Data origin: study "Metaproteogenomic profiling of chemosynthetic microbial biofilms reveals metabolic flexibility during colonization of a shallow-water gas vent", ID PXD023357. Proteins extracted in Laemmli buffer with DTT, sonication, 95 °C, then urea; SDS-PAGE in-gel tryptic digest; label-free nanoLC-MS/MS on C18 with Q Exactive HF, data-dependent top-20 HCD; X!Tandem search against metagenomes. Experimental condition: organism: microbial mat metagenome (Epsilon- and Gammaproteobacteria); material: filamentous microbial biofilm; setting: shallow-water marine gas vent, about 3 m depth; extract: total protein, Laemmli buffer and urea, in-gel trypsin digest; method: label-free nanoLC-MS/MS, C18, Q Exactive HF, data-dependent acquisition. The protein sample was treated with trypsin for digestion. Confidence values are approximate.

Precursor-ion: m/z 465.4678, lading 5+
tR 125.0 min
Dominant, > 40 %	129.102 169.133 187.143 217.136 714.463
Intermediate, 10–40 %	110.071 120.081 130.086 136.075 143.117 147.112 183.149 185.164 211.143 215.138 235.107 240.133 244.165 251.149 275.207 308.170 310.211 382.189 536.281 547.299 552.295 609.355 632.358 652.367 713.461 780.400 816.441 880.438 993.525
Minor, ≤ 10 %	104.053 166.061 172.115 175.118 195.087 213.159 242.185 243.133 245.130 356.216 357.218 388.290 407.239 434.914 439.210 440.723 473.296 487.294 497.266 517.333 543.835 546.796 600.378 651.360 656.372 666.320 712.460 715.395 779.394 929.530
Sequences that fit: {"LMIHGLVEKPIVLTM(ox)DELKK": "98%"}
Theoretical neutral mass: 2322.3055 Da | Intensity explained: 38% | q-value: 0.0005 | Precursor neutral mass: 2322.303 Da
Assignments:
104.053  imm. M
110.071  imm. H
129.102  y(1)-H2O
130.086  y(1)-NH3
147.112  y(1)
217.136  a(2)
245.130  b(2)
275.207  y(2)
308.170  y(5)-NH3 2+
310.211  internal PIV
382.189  internal MIH
388.290  y(3)
407.239  internal HGLV
434.914  y(11) 3+
439.210  internal MIHG
440.723  y(7) 2+
497.266  y(8) 2+
517.333  y(4)
546.796  y(9) 2+
552.295  b(5)
632.358  y(5)
715.395  y(6)-CH4SO
779.394  y(6)
816.441  y(7)-CH4SO
880.438  y(7)
929.530  y(8)-CH4SO
993.525  y(8)